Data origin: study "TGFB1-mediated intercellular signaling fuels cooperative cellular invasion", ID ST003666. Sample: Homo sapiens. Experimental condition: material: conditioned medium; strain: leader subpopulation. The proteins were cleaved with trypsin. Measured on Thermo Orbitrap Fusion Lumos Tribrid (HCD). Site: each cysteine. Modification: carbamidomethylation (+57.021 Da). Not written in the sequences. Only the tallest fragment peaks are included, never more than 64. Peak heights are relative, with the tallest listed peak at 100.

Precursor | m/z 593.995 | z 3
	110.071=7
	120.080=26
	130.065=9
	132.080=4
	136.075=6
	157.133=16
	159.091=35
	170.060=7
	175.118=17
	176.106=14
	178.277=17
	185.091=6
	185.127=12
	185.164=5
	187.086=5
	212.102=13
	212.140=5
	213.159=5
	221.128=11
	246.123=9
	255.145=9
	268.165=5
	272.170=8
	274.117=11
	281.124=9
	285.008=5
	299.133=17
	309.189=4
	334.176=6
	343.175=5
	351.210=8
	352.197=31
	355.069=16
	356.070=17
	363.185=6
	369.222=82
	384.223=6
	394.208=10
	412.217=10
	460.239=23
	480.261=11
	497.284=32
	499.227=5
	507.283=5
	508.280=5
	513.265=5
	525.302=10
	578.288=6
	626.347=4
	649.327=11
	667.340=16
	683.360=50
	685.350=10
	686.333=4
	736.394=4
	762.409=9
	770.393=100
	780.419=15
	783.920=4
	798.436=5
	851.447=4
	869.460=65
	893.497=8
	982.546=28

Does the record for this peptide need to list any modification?
No modification to report.

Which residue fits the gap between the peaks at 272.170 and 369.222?
Gap 97.052: proline (P), residue mass 97.053.

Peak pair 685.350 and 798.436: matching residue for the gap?
The spacing of 113.086 matches leucine or isoleucine (L/I), whose residue mass is 113.084.

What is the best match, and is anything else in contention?
LATTPNSLLVSWQPPR - 0.99

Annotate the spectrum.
{"770.393": "y_6", "369.222": "y_3", "869.460": "y_7", "683.360": "y_5", "159.091": "imm. W", "497.284": "y_4", "352.197": "y_3-NH3", "982.546": "y_8", "175.118": "y_1", "299.133": "PNS internal", "667.340": "b_7-H2O", "157.133": "a_2", "780.419": "b_8-H2O", "212.102": "PN internal", "185.127": "b_2", "480.261": "y_4-NH3", "274.117": "SW internal", "685.350": "b_7", "412.217": "PNSL internal", "525.302": "PNSLL internal", "246.123": "SW-CO internal", "281.124": "PNS-H2O internal", "255.145": "y_2-NH3", "272.170": "y_2", "893.497": "b_9-H2O", "798.436": "b_8", "213.159": "LV internal", "499.227": "SWQP internal", "268.165": "b_3-H2O", "185.164": "LV-CO internal", "851.447": "y_7-H2O"}